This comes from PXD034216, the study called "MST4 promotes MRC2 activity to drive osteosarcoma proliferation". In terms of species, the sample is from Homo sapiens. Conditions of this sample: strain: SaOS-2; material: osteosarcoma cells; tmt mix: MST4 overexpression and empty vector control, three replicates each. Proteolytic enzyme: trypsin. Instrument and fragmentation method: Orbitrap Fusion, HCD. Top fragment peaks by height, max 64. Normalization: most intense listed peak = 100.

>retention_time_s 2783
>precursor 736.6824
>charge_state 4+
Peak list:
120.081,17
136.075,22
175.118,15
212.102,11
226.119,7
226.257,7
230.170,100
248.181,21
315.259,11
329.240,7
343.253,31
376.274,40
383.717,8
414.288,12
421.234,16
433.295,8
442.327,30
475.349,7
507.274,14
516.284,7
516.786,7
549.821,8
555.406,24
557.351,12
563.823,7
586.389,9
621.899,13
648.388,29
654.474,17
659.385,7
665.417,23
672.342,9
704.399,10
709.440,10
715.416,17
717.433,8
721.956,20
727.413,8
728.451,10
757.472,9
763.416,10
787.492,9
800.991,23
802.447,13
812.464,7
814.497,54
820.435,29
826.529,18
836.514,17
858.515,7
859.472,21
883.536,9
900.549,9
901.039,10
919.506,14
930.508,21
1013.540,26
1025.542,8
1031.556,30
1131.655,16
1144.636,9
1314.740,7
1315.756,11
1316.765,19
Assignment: [+229.1629]-VIDGTSGATLQASALSAK[+229.1629]PGGQVK[+229.1629]
Confidence: almost certain, 99%
Other contenders: -
PTMs: a TMT 6/10/11-plex tag on the N-terminus, a TMT 6/10/11-plex tag on K18 and a TMT 6/10/11-plex tag on K24
Elemental formula: C120[13C]12H226N31[15N]3O40
Calculated mass: 2942.7009 Da
Intensity explained: 51%
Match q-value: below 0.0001
Taxon: Homo sapiens
Neutral mass: 2942.700 Da
Identified fragments:
* 376.274 = y1
* 475.349 = y2
* 717.433 = y5
* 814.497 = y6
* 586.389 = y7²⁺
* 621.899 = y8²⁺
* 665.417 = y9²⁺
* 721.956 = y10²⁺
* 757.472 = y11²⁺
* 800.991 = y12²⁺
* 836.514 = y13²⁺
* 900.549 = y14²⁺
* 329.240 = b1
* 442.327 = b2
* 557.351 = b3
* 715.416 = b5
* 802.447 = b6
* 859.472 = b7
* 930.508 = b8
* 1031.556 = b9
* 1144.636 = b10
* 1013.540 = b9-H2O
* 212.102 = int PGG
* 230.170 = intact tag